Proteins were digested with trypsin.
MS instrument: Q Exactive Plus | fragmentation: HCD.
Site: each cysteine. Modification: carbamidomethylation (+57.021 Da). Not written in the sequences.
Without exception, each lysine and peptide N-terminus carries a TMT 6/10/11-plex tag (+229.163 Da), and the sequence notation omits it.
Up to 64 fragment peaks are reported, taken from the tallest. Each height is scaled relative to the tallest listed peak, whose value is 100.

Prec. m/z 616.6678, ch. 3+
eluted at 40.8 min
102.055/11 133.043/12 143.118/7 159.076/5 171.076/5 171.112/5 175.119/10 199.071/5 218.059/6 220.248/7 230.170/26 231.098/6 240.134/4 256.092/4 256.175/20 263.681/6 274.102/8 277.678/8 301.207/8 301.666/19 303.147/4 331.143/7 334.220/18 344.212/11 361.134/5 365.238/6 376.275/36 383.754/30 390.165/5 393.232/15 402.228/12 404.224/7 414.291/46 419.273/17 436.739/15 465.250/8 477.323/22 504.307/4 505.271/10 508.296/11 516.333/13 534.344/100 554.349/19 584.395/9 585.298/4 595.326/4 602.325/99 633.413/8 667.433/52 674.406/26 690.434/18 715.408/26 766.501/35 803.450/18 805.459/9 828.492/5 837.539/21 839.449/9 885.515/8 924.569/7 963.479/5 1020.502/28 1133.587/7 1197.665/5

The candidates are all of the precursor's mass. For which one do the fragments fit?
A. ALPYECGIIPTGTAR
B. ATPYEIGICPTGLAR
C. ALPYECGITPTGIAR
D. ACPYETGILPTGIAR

Answer: A, ALPYECGIIPTGTAR. The counts of b and y ions that match are 15 for A, 2 for B, 11 for C and 2 for D.

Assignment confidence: 0.99
Ions assigned:
175.119	y1 +R
404.224	y4 +GTA
505.271	y5 +T
602.325	y6 +P
301.666	y6(2+)
715.408	y7 +I
828.492	y8 +I
885.515	y9 +G
301.207	b1 +A
414.291	b2 +L
674.406	b4 +PY
803.450	b5 +E
963.479	b6 +C
1020.502	b7 +G
1133.587	b8 +I
585.298	y6-17
331.143	internal-CGI
390.165	internal-PYE
102.055	Imm-E
133.043	Imm-C(cam)
230.170	intact tag